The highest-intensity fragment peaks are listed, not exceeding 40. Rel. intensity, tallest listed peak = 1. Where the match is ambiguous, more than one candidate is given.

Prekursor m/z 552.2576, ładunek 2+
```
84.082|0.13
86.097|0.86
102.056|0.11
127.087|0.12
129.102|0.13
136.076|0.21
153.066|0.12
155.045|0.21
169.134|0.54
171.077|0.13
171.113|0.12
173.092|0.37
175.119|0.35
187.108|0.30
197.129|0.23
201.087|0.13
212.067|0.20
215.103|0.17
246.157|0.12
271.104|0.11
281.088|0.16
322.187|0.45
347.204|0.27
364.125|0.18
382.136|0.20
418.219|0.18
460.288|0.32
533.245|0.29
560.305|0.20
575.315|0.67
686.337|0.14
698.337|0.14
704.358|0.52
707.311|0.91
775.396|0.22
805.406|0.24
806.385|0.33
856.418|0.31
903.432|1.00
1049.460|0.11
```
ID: AEPVSSDGWR
Estimated probability: 99%
Matched intensity: 32% | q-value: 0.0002 | Source protein: Aerobactin synthase IucC (iucC, A0A7H8UFD3)
Ion assignments: imm. E at 102.056, a2 at 173.092, y1 at 175.119, b2 at 201.087, y3 at 418.219, y4 at 533.245, y6 at 707.311, y7 at 806.385, y8 at 903.432

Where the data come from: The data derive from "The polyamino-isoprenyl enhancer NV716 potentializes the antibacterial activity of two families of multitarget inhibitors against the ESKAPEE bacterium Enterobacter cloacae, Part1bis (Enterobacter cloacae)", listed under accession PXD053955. The biological material was derived from Enterobacter cloacae. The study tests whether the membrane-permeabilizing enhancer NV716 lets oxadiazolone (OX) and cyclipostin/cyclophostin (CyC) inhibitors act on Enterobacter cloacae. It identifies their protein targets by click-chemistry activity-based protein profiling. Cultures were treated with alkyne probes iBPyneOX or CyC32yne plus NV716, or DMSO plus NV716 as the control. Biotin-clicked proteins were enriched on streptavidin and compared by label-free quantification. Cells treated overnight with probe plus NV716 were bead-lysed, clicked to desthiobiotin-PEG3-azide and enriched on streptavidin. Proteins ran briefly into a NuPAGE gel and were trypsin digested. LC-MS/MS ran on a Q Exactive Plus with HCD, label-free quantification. Sample details: strain: ATCC 23355; material: cell lysate; extract: streptavidin enrichment of click-labelled proteins. The peptides result from digestion with trypsin. Spectra were acquired on Q Exactive Plus. Where isotope peaks gave a fragment's charge, it was converted to its singly charged m/z.